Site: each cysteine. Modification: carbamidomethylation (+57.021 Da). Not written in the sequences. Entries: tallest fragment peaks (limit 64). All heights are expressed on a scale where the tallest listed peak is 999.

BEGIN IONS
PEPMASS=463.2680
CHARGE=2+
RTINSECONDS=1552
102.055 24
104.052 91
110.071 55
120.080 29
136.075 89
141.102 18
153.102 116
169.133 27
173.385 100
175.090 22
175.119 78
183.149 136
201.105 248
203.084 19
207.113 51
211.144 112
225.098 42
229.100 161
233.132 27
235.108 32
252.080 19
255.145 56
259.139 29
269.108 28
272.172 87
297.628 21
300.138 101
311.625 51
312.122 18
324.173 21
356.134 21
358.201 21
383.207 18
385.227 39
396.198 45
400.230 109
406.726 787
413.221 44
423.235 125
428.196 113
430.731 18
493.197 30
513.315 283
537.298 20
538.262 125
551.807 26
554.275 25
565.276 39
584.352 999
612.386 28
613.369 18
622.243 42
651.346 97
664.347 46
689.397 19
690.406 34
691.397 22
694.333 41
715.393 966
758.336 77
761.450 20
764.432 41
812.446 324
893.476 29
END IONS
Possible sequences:
#1 LPMAIQPR (high)
Molecular formula: C41H72N12O10S; Monoisotopic mass: 924.5215 Da; Precursor mass error: -0.1 ppm; Backbone bonds with an ion: 7 of 7; Protein: Uncharacterized protein (FEAC_14270, A0A0D8FU33); Protein positions: 99-106; Neutral mass: 924.521 Da; Order not shown by the fragments: none
Identified fragments: 175.119 (y1), 272.172 (y2), 400.230 (y3), 513.315 (y4), 584.352 (y5), 715.393 (y6), 358.201 (y6++), 812.446 (y7), 406.726 (y7++), 211.144 (b2), 413.221 (b4), 255.145 (y2-NH3), 383.207 (y3-NH3), 324.173 (b3-H2O), 183.149 (a2), 385.227 (a4), 175.090 (internal MA-CO), 201.105 (internal PM-CO), 203.084 (internal MA), 229.100 (internal PM), 300.138 (internal PMA), 104.052 (immonium M)
Probable second peptide in the scan: MHSHELLDFTR (3+, m/z 462.56): 269.108 (b2), 423.235 (y3), 493.197 (b4), 538.262 (y4), 622.243 (b5), 651.346 (y5), 764.432 (y6), 893.476 (y7)

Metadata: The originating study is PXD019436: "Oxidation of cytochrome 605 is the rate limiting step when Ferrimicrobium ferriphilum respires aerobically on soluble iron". Organism(s): Ferrimicrobium acidiphilum DSM 19497. The sample: strain: DSM 19497; material: cells. Protein digestion was performed with trypsin. Spectra from Orbitrap Fusion, fragmentation method HCD.